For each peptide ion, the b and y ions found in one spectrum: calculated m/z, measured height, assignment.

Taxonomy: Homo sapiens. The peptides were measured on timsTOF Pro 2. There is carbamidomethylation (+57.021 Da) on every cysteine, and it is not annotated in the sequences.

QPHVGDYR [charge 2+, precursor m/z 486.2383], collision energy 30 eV
338.182	28	y2
363.178	55	b3
510.231	26	y4
609.299	55	y5
746.358	100	y6

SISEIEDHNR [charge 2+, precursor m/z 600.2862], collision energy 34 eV
417.198	44	b4
426.221	42	y3
530.282	38	b5
541.248	38	y4
670.290	33	y5
783.374	71	y6
911.411	49	b8
912.417	47	y7
999.449	100	y8

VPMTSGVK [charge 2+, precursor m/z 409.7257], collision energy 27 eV
390.235	14	y4
491.282	88	y5
573.270	52	b6
622.323	100	y6
719.376	51	y7

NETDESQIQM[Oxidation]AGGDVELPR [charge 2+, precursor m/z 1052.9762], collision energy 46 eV
272.172	100	y2
385.256	36	y3
913.474	36	y9
917.385	51	b8
1045.443	75	b9
1188.568	19	y11
1192.479	41	b10
1263.516	9	b11
1516.742	65	y14

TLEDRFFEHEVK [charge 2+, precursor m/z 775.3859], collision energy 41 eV
246.181	51	y2
375.224	69	y3
615.310	100	b5
762.378	21	b6
788.394	34	y6
909.446	36	b7
1038.489	41	b8
1175.548	18	b9
1304.591	54	b10
1335.633	52	y10

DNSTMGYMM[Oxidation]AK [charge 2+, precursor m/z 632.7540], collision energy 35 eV
230.077	76	b2
365.185	49	y3
496.226	91	y4
606.219	100	b6
659.289	42	y5
716.311	89	y6
847.351	85	y7
948.399	90	y8
1035.431	50	y9

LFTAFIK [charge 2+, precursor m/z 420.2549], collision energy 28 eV
260.197	34	y2
407.265	24	y3
433.245	56	b4
478.302	32	y4
579.350	100	y5
726.419	35	y6

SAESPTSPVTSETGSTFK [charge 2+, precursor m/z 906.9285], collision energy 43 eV
288.119	45	b3
294.181	71	y2
375.151	53	b4
395.229	49	y3
472.204	73	b5
539.282	55	y5
573.251	65	b6
640.330	55	y6
660.284	100	b7
769.373	80	y7
856.405	37	y8
957.452	56	y9
1044.484	42	b11
1056.521	48	y10
1153.573	52	y11
1173.527	52	b12
1240.606	80	y12
1331.596	10	b14
1341.653	24	y13
1418.628	9	b15
1438.706	24	y14
1525.738	42	y15

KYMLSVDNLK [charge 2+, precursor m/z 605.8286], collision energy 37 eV
489.267	71	y4
536.290	60	b4
588.335	56	y5
623.322	38	b5
675.367	70	y6
722.391	58	b6
788.451	17	y7
837.417	45	b7
919.492	26	y8
951.460	100	b8
1064.544	44	b9
1082.555	38	y9

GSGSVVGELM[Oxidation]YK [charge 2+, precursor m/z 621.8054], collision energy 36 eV
289.114	37	b4
310.176	38	y2
457.212	14	y3
487.251	39	b6
570.296	57	y4
699.338	24	y5
756.360	100	y6
786.399	28	b9
855.428	28	y7
954.496	38	y8
1098.550	43	y10

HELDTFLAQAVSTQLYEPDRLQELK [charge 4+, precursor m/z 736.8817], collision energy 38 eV
267.109	36	b2
372.172	30	b6++
380.193	40	b3
428.714	100	b7++
464.232	30	b8++
495.220	27	b4
499.785	16	y8++
517.298	14	y4
528.261	50	b9++
563.780	43	b10++
596.267	60	b5
630.382	29	y5
743.336	50	b6
766.409	35	y12++
786.483	27	y6
816.933	21	y13++
827.925	34	b15++
856.420	44	b7
860.449	48	y14++
909.983	44	y15++
927.457	34	b8
945.502	44	y16++
998.563	10	y8
1009.531	67	y17++
1045.050	37	y18++
1055.516	20	b9
1101.592	20	y19++
1126.553	18	b10
1127.605	20	y9
1290.669	35	y10
1403.753	24	y11

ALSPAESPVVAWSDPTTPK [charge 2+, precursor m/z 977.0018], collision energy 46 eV
244.166	93	y2
543.314	80	y5
656.325	100	b7
658.341	10	y6
745.373	80	y7
753.378	21	b8
852.446	95	b9
931.452	53	y8
951.515	45	b10
1002.489	9	y9
1295.663	22	b13
1297.679	79	y12
1384.711	55	y13
1513.753	35	y14